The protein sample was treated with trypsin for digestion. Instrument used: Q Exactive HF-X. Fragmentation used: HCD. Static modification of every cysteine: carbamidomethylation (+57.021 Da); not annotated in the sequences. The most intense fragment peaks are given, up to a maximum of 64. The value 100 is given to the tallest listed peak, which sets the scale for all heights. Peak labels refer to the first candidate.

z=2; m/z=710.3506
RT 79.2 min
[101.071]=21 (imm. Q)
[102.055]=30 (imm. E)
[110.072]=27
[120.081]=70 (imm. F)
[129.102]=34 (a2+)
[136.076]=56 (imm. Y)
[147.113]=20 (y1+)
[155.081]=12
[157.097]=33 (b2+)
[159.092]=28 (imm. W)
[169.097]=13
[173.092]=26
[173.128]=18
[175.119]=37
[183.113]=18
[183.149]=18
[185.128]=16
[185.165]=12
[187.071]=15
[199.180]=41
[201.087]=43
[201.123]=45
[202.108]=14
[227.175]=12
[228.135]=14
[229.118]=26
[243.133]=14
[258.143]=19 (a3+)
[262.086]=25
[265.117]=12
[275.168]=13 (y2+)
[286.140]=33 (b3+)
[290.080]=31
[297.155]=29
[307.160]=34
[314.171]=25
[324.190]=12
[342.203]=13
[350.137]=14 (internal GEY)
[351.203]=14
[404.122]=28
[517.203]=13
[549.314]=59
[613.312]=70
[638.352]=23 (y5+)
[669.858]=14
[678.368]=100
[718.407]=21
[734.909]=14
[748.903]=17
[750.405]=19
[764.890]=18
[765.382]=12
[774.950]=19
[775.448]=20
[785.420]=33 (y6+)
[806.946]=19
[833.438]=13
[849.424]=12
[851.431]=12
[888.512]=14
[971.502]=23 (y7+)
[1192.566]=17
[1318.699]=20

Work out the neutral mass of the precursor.
The m/z less the proton mass (1.00728), all multiplied by 2, is 1418.687 Da.

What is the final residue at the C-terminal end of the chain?
Lysine (K)

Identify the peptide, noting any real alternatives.
  VGEYWFSYLQK [high]